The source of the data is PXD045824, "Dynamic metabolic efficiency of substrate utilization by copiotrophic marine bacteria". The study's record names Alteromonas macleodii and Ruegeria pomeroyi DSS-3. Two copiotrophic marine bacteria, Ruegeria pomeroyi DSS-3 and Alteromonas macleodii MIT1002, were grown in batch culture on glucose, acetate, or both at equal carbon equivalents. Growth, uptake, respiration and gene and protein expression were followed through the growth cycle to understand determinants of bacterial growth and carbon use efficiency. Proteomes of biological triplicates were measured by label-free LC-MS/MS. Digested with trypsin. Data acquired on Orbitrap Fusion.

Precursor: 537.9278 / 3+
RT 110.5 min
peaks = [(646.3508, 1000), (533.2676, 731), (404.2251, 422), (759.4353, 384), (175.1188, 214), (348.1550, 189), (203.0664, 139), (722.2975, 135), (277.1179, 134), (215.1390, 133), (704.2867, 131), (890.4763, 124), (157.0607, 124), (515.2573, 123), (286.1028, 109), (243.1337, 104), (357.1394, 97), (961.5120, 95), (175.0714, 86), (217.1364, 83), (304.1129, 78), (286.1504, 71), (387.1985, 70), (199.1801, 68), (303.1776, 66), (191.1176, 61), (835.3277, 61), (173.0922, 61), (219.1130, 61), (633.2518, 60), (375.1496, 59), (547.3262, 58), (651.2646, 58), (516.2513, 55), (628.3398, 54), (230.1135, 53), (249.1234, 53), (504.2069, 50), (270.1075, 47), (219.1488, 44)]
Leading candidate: SDTAFEAMILETQR
Confidence: almost certain
Other candidates: none
Monoisotopic mass: 1610.7610 Da
Precursor error: +0.3 ppm
Bond coverage: 11 of 13
Protein match: Uncharacterized protein (SPO3325, Q5LN87)
Labelled peaks:
646.35  y5
533.27  y4
404.23  y3
759.44  y6
175.12  y1
348.16  int(AFE)
203.07  b2
722.30  b7
277.12  int(FE)
215.14  int(LE-CO)
704.29  b7-H2O
890.48  y7
515.26  y4-H2O
286.10  b3-H2O
243.13  int(LE)
357.14  b4-H2O
961.51  y8
175.07  a2
304.11  b3
286.15  y2-NH3
387.20  y3-NH3
303.18  y2
191.12  int(AF-CO)
835.33  b8-H2O
173.09  int(TA)
219.11  int(AF)
633.25  b6-H2O
375.15  b4
651.26  b6
628.34  y5-H2O
230.11  int(TQ)
249.12  int(FE-CO)
504.21  b5-H2O